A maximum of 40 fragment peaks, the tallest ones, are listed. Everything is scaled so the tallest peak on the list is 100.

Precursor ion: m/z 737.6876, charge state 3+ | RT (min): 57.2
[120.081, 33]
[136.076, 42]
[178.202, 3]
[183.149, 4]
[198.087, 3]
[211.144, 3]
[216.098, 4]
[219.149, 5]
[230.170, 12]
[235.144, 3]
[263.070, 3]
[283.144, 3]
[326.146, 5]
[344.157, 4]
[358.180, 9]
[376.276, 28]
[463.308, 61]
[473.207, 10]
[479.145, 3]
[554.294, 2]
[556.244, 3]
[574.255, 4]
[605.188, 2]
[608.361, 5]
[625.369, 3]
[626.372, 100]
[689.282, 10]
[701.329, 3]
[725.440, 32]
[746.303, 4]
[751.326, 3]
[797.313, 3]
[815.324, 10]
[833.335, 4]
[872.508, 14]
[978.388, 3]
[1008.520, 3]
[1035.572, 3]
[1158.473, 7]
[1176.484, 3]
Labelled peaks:
120.081  immonium F
136.076  immonium Y
183.149  PI-CO internal
198.087  b2-H2O
211.144  PI internal
216.098  b2
230.170  intact tag
263.070  M[+15.9949]D internal
326.146  b3-H2O
344.157  b3
358.180  PIM[+15.9949] internal
376.276  y1
463.308  y2
473.207  PIM[+15.9949]D internal
479.145  M[+15.9949]DTD internal
554.294  b5
574.255  PIM[+15.9949]DT internal
608.361  y3-H2O
626.372  y3
689.282  PIM[+15.9949]DTD internal
701.329  b6
725.440  y4
872.508  y5
1035.572  y6
1158.473  b11-H2O
1176.484  b11
Peptide: NTQPIM[+15.9949]DTDGSYFVYSK[+229.1629] (confident, 99%)
Modified residues: oxidation on M6 and a TMT 6/10/11-plex tag on K17; Theoretical neutral mass: 2210.0404 Da; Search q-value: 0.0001; Neutral mass: 2210.041 Da

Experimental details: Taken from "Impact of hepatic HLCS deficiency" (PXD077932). Species: Mus musculus. Recorded for this sample: run type: fraction series; material: liver; genotype: Hlcs floxed; time: 24 h fasted; tmt mix: eGFP-injected control and iCre-injected Hlcs liver knockout; fraction: 18. Peptides were generated by digestion with trypsin. Instrument used: Orbitrap Fusion Lumos. Fragmentation used: HCD.